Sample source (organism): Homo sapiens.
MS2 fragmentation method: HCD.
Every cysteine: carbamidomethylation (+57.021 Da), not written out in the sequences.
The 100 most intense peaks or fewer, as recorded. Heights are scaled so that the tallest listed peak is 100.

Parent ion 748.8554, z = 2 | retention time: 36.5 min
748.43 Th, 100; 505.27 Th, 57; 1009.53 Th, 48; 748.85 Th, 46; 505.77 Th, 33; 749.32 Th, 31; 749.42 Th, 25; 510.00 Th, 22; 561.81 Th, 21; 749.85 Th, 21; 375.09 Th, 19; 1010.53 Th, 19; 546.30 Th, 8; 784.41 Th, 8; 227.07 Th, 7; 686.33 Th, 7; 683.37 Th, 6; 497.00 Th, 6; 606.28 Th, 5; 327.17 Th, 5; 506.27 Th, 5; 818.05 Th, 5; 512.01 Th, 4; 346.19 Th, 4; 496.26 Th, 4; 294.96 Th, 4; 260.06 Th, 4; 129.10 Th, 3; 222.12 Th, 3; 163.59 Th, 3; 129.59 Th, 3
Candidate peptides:
- (+42.01)-GCDLPQTHSLGNR (confident)
Intensity explained: 41%
Bond coverage: 6 of 12
Precursor neutral mass: 1495.696 Da
Order not fixed by the main ion series: G1-D3, P5-Q6, S9-L10, G11-R13
Explained peaks: y(3)+ 346.19 | y(5)+ 546.30 | y(6)+ 683.37 | y(7)+ 784.41 | y(9)+ 1009.53 | y(9)++ 505.27 | y(10)++ 561.81 | y(9)-H2O++ 496.26 | internal-PQT 327.17 | y(9)++ iso1 505.77 | y(9)++ iso2 506.27 | y(9)+ iso1 1010.53